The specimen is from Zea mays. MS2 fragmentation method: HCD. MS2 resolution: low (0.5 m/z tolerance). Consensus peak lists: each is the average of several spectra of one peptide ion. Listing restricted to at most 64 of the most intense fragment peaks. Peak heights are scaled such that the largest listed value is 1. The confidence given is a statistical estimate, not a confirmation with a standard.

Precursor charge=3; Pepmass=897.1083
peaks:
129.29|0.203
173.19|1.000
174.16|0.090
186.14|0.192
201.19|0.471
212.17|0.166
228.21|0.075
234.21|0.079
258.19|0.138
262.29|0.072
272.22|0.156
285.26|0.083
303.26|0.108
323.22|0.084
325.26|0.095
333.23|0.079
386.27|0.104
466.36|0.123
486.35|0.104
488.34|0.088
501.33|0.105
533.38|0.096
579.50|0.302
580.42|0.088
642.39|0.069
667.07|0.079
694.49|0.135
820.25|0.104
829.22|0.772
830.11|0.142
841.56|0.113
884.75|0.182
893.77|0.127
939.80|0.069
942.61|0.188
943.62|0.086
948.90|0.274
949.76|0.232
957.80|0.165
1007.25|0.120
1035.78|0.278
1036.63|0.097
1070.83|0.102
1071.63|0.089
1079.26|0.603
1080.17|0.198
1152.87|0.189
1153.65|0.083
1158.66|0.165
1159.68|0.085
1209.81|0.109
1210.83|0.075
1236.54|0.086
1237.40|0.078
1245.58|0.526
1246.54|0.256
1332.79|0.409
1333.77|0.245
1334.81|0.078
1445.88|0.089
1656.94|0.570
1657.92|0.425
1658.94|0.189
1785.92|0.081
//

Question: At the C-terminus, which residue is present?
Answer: K (lysine).

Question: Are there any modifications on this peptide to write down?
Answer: None.

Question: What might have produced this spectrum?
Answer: TVANFSGVQEPNLSSSETFDIYRK, high

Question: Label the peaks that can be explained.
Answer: y2 at 303.26, y3 at 466.36, y4 at 579.50, y5 at 694.49, y6 at 841.56, y7 at 942.61, y8 at 1071.63, y9 at 1158.66, y11 at 1332.79, y11²⁺ at 667.07, y12 at 1445.88, y14 at 1656.94, y14²⁺ at 829.22, y15 at 1785.92, y15²⁺ at 893.77, y16²⁺ at 957.80, y17²⁺ at 1007.25, y18²⁺ at 1035.78, y19²⁺ at 1079.26, y20²⁺ at 1152.87, y21²⁺ at 1209.81, b2 at 201.19, b3 at 272.22, b4 at 386.27, b5 at 533.38, y2-H2O at 285.26, y15-H2O²⁺ at 884.75, a2 at 173.19, y10 or y22²⁺ at 1245.58, y4 M+1 at 580.42, y7 M+1 at 943.62, y9 M+1 at 1159.68, y11 M+1 at 1333.77, y14 M+1 at 1657.92

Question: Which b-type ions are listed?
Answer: b2, b3, b4 and b5.

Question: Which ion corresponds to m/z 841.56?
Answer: m/z: 841.56 | Ion: y6 | Description: the last 6 residues (FDIYRK), charge 1+

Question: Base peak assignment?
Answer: The ion a2 gives the peak at m/z 173.19; it corresponds to the first 2 residues (TV), charge 1+, minus CO.

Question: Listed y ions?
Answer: y2, y3, y4, y5, y6, y7, y8, y9, y11, y12, y14, y15, y16, y17, y18, y19, y20 and y21.